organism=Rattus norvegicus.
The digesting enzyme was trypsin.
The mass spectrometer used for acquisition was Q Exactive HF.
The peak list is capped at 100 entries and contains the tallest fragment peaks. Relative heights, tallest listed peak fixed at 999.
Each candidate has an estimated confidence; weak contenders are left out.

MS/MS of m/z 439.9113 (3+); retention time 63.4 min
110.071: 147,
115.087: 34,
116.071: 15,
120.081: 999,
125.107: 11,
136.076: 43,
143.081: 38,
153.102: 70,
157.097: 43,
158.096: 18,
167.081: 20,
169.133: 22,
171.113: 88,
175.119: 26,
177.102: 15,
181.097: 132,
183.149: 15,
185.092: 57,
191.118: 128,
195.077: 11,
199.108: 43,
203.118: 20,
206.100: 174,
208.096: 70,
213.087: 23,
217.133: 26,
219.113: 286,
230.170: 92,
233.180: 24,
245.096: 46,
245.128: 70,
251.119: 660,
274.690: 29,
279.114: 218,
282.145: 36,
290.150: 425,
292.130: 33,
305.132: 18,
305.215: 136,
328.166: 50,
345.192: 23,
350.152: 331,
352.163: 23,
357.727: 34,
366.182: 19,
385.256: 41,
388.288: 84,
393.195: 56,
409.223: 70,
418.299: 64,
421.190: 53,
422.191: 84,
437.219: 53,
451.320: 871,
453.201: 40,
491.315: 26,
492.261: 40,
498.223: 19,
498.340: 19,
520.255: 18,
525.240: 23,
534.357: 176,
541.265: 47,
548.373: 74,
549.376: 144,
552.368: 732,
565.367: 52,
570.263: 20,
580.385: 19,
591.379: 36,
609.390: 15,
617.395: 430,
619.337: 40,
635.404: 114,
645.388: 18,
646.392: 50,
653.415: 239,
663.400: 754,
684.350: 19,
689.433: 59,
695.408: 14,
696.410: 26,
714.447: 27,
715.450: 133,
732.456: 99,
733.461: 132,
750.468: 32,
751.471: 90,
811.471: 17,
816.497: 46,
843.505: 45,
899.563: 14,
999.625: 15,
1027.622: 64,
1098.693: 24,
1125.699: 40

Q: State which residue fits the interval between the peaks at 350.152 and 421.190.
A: The residue matching the gap of 71.038 is alanine (A), residue mass 71.037.

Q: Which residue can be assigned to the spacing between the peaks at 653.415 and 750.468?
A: Observed difference: 97.053. Matching residue: proline (P). Residue mass: 97.053.

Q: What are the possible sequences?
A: MFAAFPTTK[TMTpro]
Conf.: 0.99
Also possible: none in contention

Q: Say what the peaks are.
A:
internal-AA-CO	115.087
imm F	120.081
internal-AA	143.081
internal-PT-CO	171.113
internal-PT-H2O	181.097
internal-FA-CO	191.118
internal-PT	199.108
internal-FP-CO	217.133
internal-FA	219.113
internal-FP	245.128
a2	251.119
b2	279.114
internal-FAA	290.150
cleaved tag	305.215
b3	350.152
a4	393.195
b4	421.190
internal-FAAF	437.219
y1	451.320
y2-H2O	534.357
y2	552.368
y3-H2O	635.404
y3	653.415
y4-H2O	732.456
y4	750.468

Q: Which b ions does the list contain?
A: b2, b3 and b4.

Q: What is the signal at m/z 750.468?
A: m/z 750.468 is y4: the last 4 residues (PTTK), charge 1+.

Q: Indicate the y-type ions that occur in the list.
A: y1, y2, y3 and y4.